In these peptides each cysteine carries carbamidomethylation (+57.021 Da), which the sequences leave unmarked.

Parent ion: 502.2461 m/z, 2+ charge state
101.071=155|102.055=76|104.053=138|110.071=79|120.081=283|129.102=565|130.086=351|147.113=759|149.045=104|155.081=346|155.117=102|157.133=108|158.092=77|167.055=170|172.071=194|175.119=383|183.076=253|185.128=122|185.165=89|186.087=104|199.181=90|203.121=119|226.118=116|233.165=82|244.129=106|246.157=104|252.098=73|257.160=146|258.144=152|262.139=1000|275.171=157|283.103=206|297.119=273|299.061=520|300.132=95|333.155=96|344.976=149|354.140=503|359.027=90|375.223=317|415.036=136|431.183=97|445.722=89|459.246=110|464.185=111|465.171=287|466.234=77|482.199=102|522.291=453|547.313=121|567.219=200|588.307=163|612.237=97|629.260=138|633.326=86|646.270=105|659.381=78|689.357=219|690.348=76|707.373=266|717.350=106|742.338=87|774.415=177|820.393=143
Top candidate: (-17.03)-QANGQFIDK [0.99]
Molecular formula: C44H66N12O15
Precursor error: +0.6 ppm
Explained intensity: 58%
Cleavages seen: 7 of 8
Protein match: A-kinase anchor protein 4 (AKAP4, Q5JQC9)
Protein positions: 691-699
Observed mass: 1002.478 Da
Residues whose order the peaks leave open: Q1-A2
Marked peaks:
101.071 → imm Q
120.081 → imm F
129.102 → y1-H2O
130.086 → y1-NH3
147.113 → y1
155.081 → a2
158.092 → internal-AN-CO
172.071 → internal-NG
183.076 → b2
186.087 → internal-AN
244.129 → y2-H2O
262.139 → y2
297.119 → b3
300.132 → internal-NGQ
333.155 → internal-GQF
354.140 → b4
375.223 → y3
464.185 → b5-H2O
465.171 → b5-NH3
482.199 → b5
522.291 → y4
612.237 → b6-NH3
633.326 → y5-NH3
689.357 → y6-H2O
690.348 → y6-NH3
707.373 → y6
Probable co-eluting peptide: CRNQSLEFSTMK (3+, m/z 500.90): b3 431.183, y4 466.234, b5 646.270, y6 742.338

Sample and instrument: Species: Homo sapiens. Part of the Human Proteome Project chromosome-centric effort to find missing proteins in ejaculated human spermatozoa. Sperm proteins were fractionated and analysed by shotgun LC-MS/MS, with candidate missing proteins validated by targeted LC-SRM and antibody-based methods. Recorded for this sample: material: ejaculated spermatozoa. The proteins had been digested by trypsin. Fragmentation: HCD.